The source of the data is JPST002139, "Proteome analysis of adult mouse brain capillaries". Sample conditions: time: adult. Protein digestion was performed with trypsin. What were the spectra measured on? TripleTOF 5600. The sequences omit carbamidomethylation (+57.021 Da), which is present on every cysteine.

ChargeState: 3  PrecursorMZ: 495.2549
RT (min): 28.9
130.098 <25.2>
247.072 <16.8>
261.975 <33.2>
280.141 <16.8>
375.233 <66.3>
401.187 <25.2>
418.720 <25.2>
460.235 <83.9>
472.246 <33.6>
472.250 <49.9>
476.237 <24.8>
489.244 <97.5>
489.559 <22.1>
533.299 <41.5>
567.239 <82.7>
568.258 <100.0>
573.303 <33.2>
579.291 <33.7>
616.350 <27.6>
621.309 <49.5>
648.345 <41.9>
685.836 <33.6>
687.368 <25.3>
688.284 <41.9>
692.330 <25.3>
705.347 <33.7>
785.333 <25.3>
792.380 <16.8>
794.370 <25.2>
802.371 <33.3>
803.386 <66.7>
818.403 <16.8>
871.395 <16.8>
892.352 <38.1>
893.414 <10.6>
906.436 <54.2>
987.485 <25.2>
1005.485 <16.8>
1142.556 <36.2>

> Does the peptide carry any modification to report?
No, none.

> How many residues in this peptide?
14 residues.

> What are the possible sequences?
IEVHVNSGDGTSLR - 99%

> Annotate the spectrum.
375.233: y3
418.720: b8++
476.237: b9++
489.244: parent-H2O+++
533.299: y5
621.309: y12++
685.836: y13++
705.347: y7
792.380: y8
818.403: b8-H2O
906.436: y9
987.485: y10-H2O
1005.485: y10
1142.556: y11

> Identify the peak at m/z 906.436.
The peak at m/z 906.436 belongs to y9, i.e. the last 9 residues (NSGDGTSLR), charge 1+.

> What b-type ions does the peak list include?
b8 and b9.

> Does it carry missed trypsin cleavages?
Zero.

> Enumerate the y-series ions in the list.
y3, y5, y7, y8, y9, y10, y11, y12 and y13.